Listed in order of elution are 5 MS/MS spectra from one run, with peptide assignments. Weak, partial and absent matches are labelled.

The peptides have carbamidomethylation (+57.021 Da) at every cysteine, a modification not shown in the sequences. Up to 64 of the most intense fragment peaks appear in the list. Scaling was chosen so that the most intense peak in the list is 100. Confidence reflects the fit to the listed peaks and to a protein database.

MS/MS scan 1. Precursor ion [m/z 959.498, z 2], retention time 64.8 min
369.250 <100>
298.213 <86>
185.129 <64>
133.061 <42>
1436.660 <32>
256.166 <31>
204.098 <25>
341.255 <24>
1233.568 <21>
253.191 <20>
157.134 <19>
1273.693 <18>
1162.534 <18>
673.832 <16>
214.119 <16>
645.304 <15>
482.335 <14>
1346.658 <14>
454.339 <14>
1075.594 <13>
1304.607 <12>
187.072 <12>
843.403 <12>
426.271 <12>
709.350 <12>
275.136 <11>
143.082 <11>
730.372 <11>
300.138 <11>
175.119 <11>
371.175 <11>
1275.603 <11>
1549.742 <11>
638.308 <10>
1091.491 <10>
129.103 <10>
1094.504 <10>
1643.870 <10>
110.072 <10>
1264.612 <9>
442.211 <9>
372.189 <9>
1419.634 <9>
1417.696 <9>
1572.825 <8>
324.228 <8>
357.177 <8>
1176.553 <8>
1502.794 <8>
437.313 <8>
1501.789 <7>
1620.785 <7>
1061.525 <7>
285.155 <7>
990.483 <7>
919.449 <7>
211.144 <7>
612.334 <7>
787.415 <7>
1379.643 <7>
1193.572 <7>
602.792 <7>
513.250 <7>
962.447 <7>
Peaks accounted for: 110.072 -> immonium H, 133.061 -> y1, 143.082 -> int AA, 157.134 -> a2, 185.129 -> b2, 187.072 -> y2-NH3, 204.098 -> y2, 214.119 -> int VN, 256.166 -> int AIA, 275.136 -> y3, 285.155 -> int AVN, 298.213 -> b3, 300.138 -> int PMA, 341.255 -> a4, 357.177 -> int ALGD, 369.250 -> b4, 371.175 -> int PMAA, 442.211 -> int PMAAA, 454.339 -> a5, 482.335 -> b5, 513.250 -> int PMAAAA, 645.304 -> y7, 843.403 -> y9, 962.447 -> y10-H2O, 1075.594 -> b11, 1094.504 -> y11, 1176.553 -> y12-NH3, 1193.572 -> y12, 1264.612 -> y13, 1273.693 -> b13, 1379.643 -> y14, 1419.634 -> y15-NH3, 1436.660 -> y15, 1501.789 -> b15, 1502.794 -> b15 isotope, 1549.742 -> y16, 1572.825 -> b16, 1620.785 -> y17, 1643.870 -> b17
Hits: {"LAIALGDAVNHPTPMAAAAN": 0.99}
Mods: none
Elemental formula: C83H136N24O26S
Bonds covered: 15 of 19
Protein: Cytokine-like nuclear factor N-PAC (GLYR1, Q49A26)

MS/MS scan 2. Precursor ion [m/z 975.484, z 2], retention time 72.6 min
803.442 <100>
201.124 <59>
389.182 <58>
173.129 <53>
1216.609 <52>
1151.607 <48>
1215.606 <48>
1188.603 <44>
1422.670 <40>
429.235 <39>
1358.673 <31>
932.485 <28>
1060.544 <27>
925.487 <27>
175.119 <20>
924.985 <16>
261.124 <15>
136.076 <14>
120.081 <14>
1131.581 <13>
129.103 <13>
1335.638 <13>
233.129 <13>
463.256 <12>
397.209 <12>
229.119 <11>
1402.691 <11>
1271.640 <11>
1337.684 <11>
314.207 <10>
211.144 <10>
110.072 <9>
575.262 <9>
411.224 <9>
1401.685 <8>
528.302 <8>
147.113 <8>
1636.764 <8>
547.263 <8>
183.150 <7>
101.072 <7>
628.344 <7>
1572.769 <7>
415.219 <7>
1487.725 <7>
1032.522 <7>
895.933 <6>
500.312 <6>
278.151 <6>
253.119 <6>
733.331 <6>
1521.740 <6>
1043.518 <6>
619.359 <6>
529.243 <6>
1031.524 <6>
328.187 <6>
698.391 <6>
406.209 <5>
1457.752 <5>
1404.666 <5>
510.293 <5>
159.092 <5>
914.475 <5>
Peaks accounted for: 101.072 -> immonium Q, 120.081 -> immonium F, 173.129 -> a2, 183.150 -> int PL-CO, 201.124 -> b2, 211.144 -> int PL, 229.119 -> int LD, 253.119 -> y2, 314.207 -> b3, 328.187 -> int LDV, 411.224 -> b4-H2O, 415.219 -> int LDVS, 429.235 -> b4, 463.256 -> y4, 500.312 -> a5, 510.293 -> b5-H2O, 528.302 -> b5, 619.359 -> y5, 803.442 -> y7, 914.475 -> y8-H2O, 932.485 -> y8, 1043.518 -> y9-NH3, 1060.544 -> y9, 1131.581 -> y10, 1188.603 -> y11, 1271.640 -> y12-CH4SO, 1335.638 -> y12, 1358.673 -> y13-CH4SO, 1404.666 -> y13-H2O, 1422.670 -> y13, 1487.725 -> b14, 1521.740 -> y14, 1572.769 -> y15-CH4SO, 1636.764 -> y15
Hits: {"SILDVSM[Oxidation]GAQEPSRPLFS": 0.99}
Mods: oxidation on M7
Elemental formula: C84H136N22O29S
Bonds covered: 13 of 17
Protein: Tumor necrosis factor alpha-induced protein 2 (TNFAIP2, Q03169)

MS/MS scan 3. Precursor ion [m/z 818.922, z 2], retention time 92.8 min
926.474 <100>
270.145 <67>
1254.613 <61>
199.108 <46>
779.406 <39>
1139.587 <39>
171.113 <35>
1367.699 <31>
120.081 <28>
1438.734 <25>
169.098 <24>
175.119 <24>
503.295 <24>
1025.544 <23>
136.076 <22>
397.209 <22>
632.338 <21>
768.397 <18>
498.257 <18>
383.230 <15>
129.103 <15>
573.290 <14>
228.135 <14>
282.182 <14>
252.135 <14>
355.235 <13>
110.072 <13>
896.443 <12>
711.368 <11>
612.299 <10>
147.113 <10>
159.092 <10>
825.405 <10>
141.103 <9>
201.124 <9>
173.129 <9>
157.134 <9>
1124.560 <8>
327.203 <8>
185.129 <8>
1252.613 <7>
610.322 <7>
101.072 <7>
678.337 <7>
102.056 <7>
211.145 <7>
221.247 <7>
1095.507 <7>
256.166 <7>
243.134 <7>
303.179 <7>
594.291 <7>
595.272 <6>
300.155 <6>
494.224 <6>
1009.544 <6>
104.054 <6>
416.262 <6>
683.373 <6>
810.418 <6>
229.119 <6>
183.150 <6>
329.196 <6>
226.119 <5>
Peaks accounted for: 101.072 -> immonium Q, 102.056 -> immonium E, 120.081 -> immonium F, 141.103 -> int PA-CO, 157.134 -> int AL-CO, 169.098 -> int PA, 171.113 -> a2, 173.129 -> int SL-CO, 175.119 -> y1, 185.129 -> int AL, 199.108 -> b2, 201.124 -> int SL, 229.119 -> int LD, 252.135 -> b3-H2O, 270.145 -> b3, 282.182 -> int PAL, 300.155 -> int ALD, 303.179 -> y2, 355.235 -> a4, 383.230 -> b4, 397.209 -> int PALD, 416.262 -> y3, 498.257 -> b5, 503.295 -> y4, 594.291 -> b6-H2O, 595.272 -> b6-NH3, 610.322 -> int PALDNV, 612.299 -> b6, 632.338 -> y5, 683.373 -> a7, 711.368 -> b7, 768.397 -> y13++, 779.406 -> y6, 926.474 -> y7, 1025.544 -> y8, 1139.587 -> y9, 1254.613 -> y10, 1367.699 -> y11, 1438.734 -> y12
Hits: {"TPALDNVFFESLQR": 0.99}
Mods: none
Elemental formula: C74H113N19O23
Bonds covered: 13 of 13
Protein: Protein PML (PML, P29590)

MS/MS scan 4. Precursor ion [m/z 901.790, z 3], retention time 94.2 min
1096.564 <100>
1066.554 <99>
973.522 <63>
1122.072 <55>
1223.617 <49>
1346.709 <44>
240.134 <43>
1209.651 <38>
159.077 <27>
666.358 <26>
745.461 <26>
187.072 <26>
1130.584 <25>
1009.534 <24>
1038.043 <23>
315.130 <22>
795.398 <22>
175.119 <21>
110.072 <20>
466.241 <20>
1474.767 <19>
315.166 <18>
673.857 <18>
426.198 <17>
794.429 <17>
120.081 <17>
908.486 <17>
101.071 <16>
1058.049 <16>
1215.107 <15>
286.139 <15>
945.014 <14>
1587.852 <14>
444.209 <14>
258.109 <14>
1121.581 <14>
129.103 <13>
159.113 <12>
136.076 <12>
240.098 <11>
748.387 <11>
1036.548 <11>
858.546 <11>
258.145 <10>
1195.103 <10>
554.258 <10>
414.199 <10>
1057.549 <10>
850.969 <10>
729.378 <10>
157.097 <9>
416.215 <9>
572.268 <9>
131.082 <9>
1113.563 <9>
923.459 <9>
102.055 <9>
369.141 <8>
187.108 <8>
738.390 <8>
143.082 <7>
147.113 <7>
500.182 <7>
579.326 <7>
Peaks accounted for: 101.071 -> immonium Q, 102.055 -> immonium E, 110.072 -> immonium H, 129.103 -> int VG-CO, 131.082 -> a2, 136.076 -> immonium Y, 157.097 -> int VG, 159.077 -> b2, 159.113 -> int SV-CO, 175.119 -> y1, 187.072 -> int GE, 187.108 -> int SV, 240.098 -> int EQ-H2O, 240.134 -> b3-H2O, 258.109 -> int EQ, 258.145 -> b3, 286.139 -> int VGE, 315.130 -> int GEQ, 315.166 -> b4, 414.199 -> int VGEQ, 416.215 -> a5, 426.198 -> b5-H2O, 444.209 -> b5, 466.241 -> y3, 554.258 -> b6-H2O, 572.268 -> b6, 579.326 -> y4, 666.358 -> y5, 673.857 -> y11++, 729.378 -> y12-NH3++, 794.429 -> y13++, 795.398 -> y6, 850.969 -> y14++, 908.486 -> y7, 945.014 -> y16++, 973.522 -> y17++, 1009.534 -> y8, 1038.043 -> y18++, 1057.549 -> y19-H2O++, 1058.049 -> y19-NH3++, 1066.554 -> y19++, 1096.564 -> y9, 1121.581 -> y20-H2O++, 1122.072 -> y20-NH3++, 1130.584 -> y20++, 1195.103 -> y21++, 1209.651 -> y10, 1215.107 -> y22-NH3++, 1223.617 -> y22++, 1346.709 -> y11, 1474.767 -> y12, 1587.852 -> y13
Hits: {"ASVGEQGEGSTILQHISTLESIYQR": 0.99}
Mods: none
Elemental formula: C115H187N33O42
Bonds covered: 21 of 24
Protein: Signal transducer and activator of transcription 6 (STAT6, P42226)

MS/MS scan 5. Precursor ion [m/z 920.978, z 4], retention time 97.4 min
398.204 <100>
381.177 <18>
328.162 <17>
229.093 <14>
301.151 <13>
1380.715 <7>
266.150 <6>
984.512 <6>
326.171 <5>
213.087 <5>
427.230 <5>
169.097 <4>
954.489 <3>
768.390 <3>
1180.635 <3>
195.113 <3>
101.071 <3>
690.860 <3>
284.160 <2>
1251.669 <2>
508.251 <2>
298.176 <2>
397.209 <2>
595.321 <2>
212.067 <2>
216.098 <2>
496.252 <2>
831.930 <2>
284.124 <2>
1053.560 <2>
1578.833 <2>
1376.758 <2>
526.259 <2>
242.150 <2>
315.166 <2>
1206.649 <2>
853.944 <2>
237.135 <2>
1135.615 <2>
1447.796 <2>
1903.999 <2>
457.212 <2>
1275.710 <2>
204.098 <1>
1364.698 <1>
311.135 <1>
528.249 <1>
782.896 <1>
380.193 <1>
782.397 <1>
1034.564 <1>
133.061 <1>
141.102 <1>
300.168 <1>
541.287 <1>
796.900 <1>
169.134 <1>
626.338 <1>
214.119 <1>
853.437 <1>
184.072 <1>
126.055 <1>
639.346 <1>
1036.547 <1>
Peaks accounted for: 101.071 -> immonium Q, 133.061 -> y1, 141.102 -> int PA-CO, 169.097 -> int PA, 195.113 -> int PP, 204.098 -> y2, 212.067 -> b2-NH3, 213.087 -> int PD, 214.119 -> int NV, 216.098 -> int TN, 229.093 -> b2, 237.135 -> int VH, 242.150 -> int LQ, 266.150 -> int PPA, 284.124 -> y3-NH3, 300.168 -> a3, 301.151 -> y3, 311.135 -> b3-NH3, 315.166 -> int TNV, 326.171 -> int EPV, 328.162 -> b3, 380.193 -> y4-H2O, 381.177 -> y4-NH3, 397.209 -> int EPVA, 398.204 -> y4, 427.230 -> b4, 457.212 -> int PDIM, 496.252 -> b5-H2O, 526.259 -> y5, 528.249 -> int PDIMA, 541.287 -> b10++, 595.321 -> b6-H2O, 626.338 -> b12++, 639.346 -> y6, 690.860 -> b13++, 796.900 -> b15++, 853.437 -> b16++, 853.944 -> b16++ isotope, 954.489 -> b18++, 984.512 -> b9, 1036.547 -> y20-NH3++, 1180.635 -> b11, 1251.669 -> b12, 1364.698 -> b26++, 1380.715 -> b13
Hits: {"NNVVSVNKEPVAEPDIMATN[Deamidated]GVVHVITNVLQPPAN": 0.80, "NNVVSVNKEPVAEPDIMATNGVVHVITN[Deamidated]VLQPPAN": 0.20}
Localization is not certain.
Protein: Transforming growth factor-beta-induced protein ig-h3 (TGFBI, Q15582)

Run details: Sample: Homo sapiens. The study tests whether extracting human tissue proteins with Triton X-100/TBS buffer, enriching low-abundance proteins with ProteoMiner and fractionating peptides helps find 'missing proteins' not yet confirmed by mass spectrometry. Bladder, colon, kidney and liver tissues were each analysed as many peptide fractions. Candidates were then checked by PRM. Fragmentation: HCD.